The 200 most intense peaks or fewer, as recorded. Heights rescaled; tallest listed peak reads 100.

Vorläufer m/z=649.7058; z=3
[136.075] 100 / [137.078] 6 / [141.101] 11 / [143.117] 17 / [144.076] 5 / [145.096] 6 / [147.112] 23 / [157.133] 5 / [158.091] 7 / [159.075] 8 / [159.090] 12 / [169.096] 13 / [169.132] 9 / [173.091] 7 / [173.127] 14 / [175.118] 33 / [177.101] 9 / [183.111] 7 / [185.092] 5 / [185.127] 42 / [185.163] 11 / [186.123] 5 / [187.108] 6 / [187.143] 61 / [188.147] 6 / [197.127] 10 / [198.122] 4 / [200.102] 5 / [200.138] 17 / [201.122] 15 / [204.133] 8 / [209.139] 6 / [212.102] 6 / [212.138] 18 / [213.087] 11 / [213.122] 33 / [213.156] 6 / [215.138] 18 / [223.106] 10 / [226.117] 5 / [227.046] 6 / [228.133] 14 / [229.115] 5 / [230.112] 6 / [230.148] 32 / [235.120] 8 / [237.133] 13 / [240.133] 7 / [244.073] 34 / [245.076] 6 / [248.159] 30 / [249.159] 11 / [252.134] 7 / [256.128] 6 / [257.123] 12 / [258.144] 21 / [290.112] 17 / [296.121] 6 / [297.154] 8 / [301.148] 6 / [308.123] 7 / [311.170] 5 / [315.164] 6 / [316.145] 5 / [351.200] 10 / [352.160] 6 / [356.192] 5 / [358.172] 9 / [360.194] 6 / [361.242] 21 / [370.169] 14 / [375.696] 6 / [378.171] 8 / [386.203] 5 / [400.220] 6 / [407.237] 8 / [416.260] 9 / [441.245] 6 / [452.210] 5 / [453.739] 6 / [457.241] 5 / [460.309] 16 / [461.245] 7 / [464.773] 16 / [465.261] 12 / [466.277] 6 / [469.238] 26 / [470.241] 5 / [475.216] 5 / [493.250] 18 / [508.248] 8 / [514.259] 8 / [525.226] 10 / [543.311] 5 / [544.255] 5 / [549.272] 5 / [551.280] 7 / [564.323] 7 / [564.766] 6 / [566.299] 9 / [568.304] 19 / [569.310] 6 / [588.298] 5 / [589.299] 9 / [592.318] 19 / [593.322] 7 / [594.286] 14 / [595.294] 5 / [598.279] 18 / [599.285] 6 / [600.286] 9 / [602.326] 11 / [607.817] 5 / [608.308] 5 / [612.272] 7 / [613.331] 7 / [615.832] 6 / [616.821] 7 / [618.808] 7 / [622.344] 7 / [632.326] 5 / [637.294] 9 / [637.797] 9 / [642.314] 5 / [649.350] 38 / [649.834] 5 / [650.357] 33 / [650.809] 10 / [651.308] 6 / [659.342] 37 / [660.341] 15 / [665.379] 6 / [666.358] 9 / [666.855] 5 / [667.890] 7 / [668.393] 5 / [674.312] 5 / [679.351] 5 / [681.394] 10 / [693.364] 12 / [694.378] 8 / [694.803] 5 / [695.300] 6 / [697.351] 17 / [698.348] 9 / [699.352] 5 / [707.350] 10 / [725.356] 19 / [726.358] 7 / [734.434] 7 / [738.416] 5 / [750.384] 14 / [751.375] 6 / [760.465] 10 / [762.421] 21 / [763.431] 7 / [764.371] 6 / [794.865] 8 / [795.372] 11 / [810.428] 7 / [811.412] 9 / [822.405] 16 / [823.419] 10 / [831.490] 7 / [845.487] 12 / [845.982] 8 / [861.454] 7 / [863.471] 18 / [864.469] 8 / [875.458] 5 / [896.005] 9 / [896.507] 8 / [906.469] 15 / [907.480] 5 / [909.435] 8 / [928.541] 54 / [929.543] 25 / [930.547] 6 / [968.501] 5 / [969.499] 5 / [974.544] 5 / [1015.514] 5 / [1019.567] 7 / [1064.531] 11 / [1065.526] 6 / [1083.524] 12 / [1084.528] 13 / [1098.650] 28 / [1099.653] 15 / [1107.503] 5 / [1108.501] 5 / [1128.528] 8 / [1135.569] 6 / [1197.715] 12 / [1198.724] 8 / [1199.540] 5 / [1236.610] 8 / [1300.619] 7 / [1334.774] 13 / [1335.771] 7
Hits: {"(+57.02)-VTGAQVHVGIPASNVVITK": 0.60}
Precursor neutral mass: 1946.096 Da
Fragment ions: 147.11 -> y_1; 248.16 -> y_2; 361.24 -> y_3; 460.31 -> y_4; 831.49 -> y_8; 928.54 -> y_9; 464.77 -> y_9++; 1098.65 -> y_11; 1197.72 -> y_12; 1334.77 -> y_13; 667.89 -> y_13++; 845.49 -> y_17++; 896.01 -> y_18++; 258.14 -> b_2; 315.16 -> b_3; 386.20 -> b_4; 514.26 -> b_5; 613.33 -> b_6; 750.38 -> b_7; 375.70 -> b_7++; 906.47 -> b_9; 453.74 -> b_9++; 1019.57 -> b_10; 407.24 -> y_8-H2O++; 240.13 -> b_2-H2O; 297.15 -> b_3-H2O; 230.15 -> a_2; 212.10 -> int TGA-H2O; 230.11 -> int TGA; 256.13 -> int PAS; 257.12 -> int GAQ; 301.15 -> int SNV; 356.19 -> int GAQV; 358.17 -> int TGAQ; 370.17 -> int PASN; 400.22 -> int SNVV; 469.24 -> int PASNV; 568.30 -> int PASNVV; 470.24 -> int PASNV isotope; 569.31 -> int PASNVV isotope; 668.39 -> y_13++ isotope; 845.98 -> y_17++ isotope; 896.51 -> y_18++ isotope; 907.48 -> b_9 isotope; 929.54 -> y_9 isotope; 930.55 -> y_9 2nd isotope; 1099.65 -> y_11 isotope; 1198.72 -> y_12 isotope; 1335.77 -> y_13 isotope

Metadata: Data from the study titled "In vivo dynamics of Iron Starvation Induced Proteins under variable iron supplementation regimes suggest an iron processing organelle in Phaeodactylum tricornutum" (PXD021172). Source species: Phaeodactylum tricornutum. The sample: material: cells. The sample was digested using trypsin. Acquisition was done on Q Exactive Plus.